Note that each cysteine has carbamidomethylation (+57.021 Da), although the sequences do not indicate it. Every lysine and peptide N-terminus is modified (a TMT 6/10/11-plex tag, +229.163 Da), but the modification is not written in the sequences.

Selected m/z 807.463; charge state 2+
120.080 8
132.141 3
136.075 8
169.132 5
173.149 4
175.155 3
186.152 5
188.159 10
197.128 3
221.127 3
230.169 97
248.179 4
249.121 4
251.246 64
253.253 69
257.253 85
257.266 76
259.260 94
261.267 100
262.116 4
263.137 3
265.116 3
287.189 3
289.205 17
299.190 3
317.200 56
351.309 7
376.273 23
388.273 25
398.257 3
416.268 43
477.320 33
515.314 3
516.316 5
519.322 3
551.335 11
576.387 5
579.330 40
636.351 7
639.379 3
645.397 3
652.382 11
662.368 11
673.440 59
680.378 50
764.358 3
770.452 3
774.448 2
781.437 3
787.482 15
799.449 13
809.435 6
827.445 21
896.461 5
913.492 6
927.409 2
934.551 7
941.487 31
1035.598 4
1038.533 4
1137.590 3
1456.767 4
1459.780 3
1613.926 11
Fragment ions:
y1 +K: 376.273
y2 +T: 477.320
y3 +V: 576.387
y4 +P: 673.440
y5 +N: 787.482
y6 +F: 934.551
y7 +T: 1035.598
b1 +S: 317.200
b2 +V: 416.268
b3 +Y: 579.330
b4 +T: 680.378
b5 +F: 827.445
b6 +N: 941.487
b7 +P: 1038.533
y5-NH3: 770.452
b2-H2O: 398.257
b4-H2O: 662.368
b5-H2O: 809.435
a1: 289.205
a2: 388.273
a3: 551.335
a4: 652.382
a5: 799.449
a6: 913.492
parent: 1613.926
imm F: 120.080
imm Y: 136.075
whole tag: 230.169
Peptide: SVYTFNPVTK (prob. 99%)
Mods: only the fixed ones; Formula: C70[13C]8H122N14[15N]2O20; Monoisotopic mass: 1612.9230 Da; Explained intensity: 51%; Source protein: Uncharacterized protein (MGAL_10B078246, A0A8B6HCY5); Residues: 261-270; Measured neutral mass: 1612.911 Da; Order not shown by the fragments: none

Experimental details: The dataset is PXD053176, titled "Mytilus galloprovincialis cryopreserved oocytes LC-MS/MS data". Sample from Mytilus galloprovincialis. The sample: material: oocytes; multiplexed conditions: seawater control, DMSO 1.5 M, ethylene glycol 1.5 M, each cryoprotectant with flash freezing or monitored slow freezing; fraction: 7. For digestion, trypsin was used. Spectra from LTQ Orbitrap Elite.